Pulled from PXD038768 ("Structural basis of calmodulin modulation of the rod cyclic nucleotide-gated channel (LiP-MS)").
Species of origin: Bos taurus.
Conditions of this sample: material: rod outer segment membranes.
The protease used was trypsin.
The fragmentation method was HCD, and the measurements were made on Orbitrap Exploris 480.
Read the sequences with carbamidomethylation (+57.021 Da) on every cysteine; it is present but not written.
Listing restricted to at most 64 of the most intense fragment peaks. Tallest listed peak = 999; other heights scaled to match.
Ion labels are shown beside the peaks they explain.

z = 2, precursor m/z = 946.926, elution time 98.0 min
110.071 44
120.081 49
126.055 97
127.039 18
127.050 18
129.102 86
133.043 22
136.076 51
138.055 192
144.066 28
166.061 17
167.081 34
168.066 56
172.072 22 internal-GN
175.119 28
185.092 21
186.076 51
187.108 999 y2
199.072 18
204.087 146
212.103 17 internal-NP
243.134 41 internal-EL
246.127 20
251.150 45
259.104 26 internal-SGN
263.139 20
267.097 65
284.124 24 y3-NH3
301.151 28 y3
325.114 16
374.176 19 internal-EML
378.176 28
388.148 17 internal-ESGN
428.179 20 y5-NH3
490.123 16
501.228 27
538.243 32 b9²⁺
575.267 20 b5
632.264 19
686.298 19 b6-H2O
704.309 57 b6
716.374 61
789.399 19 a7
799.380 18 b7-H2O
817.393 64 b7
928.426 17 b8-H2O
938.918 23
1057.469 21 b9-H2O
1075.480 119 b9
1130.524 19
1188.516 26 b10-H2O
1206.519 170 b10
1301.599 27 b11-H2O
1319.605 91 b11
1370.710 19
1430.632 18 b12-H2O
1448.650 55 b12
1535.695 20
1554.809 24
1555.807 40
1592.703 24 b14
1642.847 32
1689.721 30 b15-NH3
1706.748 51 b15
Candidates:
* KTTDEELEEMLESGNPA: 99%
PTMs: none; Formula: C77H125N19O34S; Theoretical neutral mass: 1891.8357 Da; Intensity explained: 59%; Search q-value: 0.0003; Source protein: Syntaxin-3 (STX3, A0AAA9TUV7); Protein positions: 159-175; Organism: Bos taurus; Observed mass: 1891.837 Da; Specificity: one end was not made by the enzyme